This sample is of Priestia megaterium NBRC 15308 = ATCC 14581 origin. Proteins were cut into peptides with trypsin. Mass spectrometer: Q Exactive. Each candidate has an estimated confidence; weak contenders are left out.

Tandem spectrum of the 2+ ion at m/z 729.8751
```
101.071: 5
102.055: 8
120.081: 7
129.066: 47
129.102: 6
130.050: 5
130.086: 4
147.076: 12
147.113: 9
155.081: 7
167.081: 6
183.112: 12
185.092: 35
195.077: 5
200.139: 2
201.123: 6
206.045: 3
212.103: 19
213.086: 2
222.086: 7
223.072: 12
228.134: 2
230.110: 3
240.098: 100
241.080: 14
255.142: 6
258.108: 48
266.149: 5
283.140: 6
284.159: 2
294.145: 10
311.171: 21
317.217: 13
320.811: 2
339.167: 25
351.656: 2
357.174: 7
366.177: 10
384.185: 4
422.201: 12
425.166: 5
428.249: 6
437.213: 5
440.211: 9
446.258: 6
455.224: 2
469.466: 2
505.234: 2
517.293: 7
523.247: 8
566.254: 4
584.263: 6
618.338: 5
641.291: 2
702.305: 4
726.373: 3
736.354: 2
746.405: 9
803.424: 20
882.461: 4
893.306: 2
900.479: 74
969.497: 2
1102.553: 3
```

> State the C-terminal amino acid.
Lysine, written K.

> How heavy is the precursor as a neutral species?
The value is 1457.736 Da, the product of (m/z − 1.00728) and 2.

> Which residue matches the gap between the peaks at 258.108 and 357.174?
Observed difference: 99.066. Matching residue: valine (V). Residue mass: 99.068.

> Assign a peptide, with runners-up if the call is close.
{"EQVTTPGGATAEGLK": "secure"}

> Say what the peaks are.
101.071: imm. Q
102.055: a1
129.066: GA internal
129.102: y1-H2O
130.086: y1-NH3
147.113: y1
155.081: PG internal
183.112: VT-H2O internal
200.139: QV-CO internal
201.123: VT internal
212.103: PGG internal
228.134: QV internal
230.110: a2
240.098: b2-H2O
241.080: b2-NH3
258.108: b2
283.140: PGGA internal
317.217: y3
339.167: b3-H2O
357.174: b3
384.185: PGGAT internal
428.249: y4-H2O
440.211: b4-H2O
446.258: y4
455.224: PGGATA internal
517.293: y5
618.338: y6
746.405: y8
803.424: y9
882.461: y10-H2O
900.479: y10
1102.553: y12

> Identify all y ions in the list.
y1, y3, y4, y5, y6, y8, y9, y10 and y12.

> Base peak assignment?
What appears at m/z 240.098 is b2-H2O, namely the first 2 residues (EQ), charge 1+ after loss of water.

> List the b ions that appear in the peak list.
b2 and b3.